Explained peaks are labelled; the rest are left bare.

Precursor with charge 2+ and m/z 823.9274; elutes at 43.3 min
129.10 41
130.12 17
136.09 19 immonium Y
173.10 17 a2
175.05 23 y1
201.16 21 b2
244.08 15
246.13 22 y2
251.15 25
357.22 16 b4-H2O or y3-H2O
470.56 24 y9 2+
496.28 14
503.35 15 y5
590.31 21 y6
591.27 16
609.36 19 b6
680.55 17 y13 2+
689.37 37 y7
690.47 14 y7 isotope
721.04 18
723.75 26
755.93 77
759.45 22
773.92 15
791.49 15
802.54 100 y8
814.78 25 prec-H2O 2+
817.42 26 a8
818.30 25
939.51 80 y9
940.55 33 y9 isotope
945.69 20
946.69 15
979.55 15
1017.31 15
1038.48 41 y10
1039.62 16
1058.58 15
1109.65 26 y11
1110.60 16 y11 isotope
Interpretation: SLSSYAVHIVSAGEAR
Confidence: 0.99
Alternative assignments: none
PTMs: none
Chemical formula: C71H115N21O24
Calculated monoisotopic mass: 1645.8424 Da
Mass error: -1.3 ppm
Cleavages seen: 11 of 15
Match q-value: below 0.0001
Observed mass: 1645.840 Da
Order not shown by the fragments: S1-L2, S4-Y5, A12-E14

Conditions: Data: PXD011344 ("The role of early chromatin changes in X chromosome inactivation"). The sample originates from Mus musculus. Experimental condition: strain: TX1072 female embryonic stem cell line or derived clone; material: embryonic stem cell nuclear extract; extract: anti-FLAG immunoprecipitation, on-bead digest. Digested with trypsin. MS instrument: Orbitrap Fusion | fragmentation: HCD. Fragment tolerance: 0.5 m/z.